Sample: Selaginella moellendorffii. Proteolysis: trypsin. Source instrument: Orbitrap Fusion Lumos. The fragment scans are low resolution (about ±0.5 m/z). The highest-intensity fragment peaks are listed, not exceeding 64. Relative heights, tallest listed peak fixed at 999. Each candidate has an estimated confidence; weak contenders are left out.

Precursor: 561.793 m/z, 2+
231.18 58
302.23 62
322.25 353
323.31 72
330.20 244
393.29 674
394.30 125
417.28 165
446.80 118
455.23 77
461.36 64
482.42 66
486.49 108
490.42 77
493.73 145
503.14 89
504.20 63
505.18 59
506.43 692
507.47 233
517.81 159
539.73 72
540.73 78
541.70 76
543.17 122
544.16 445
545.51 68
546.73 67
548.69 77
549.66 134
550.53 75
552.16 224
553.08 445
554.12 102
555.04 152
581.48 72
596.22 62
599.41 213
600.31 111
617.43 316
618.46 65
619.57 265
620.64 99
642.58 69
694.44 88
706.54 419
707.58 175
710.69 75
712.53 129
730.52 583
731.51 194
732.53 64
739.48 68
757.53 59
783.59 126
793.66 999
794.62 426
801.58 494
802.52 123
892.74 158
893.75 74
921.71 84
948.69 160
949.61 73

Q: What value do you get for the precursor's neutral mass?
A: Mass (neutral) 1121.571 Da, computed as (m/z − 1.00728) × 2.

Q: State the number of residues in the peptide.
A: Residues: 10.

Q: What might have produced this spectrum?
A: DDVSSLLAFR - confident

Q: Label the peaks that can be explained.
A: 322.25 [y2]; 393.29 [y3]; 506.43 [y4]; 619.57 [y5]; 706.54 [y6]; 793.66 [y7]; 892.74 [y8]; 231.18 [b2]; 330.20 [b3]; 417.28 [b4]; 617.43 [b6]; 730.52 [b7]; 801.58 [b8]; 948.69 [b9]; 599.41 [b6-H2O]; 712.53 [b7-H2O]; 783.59 [b8-H2O]; 302.23 [a3]; 553.08 [prec-H2O++]; 394.30 [y3 isotope]; 507.47 [y4 isotope]; 600.31 [b6-H2O isotope]; 618.46 [b6 isotope]; 620.64 [y5 isotope]; 707.58 [y6 isotope]; 731.51 [b7 isotope]; 794.62 [y7 isotope]; 802.52 [b8 isotope]; 893.75 [y8 isotope]; 949.61 [b9 isotope]

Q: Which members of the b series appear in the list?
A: b2, b3, b4, b6, b7, b8 and b9.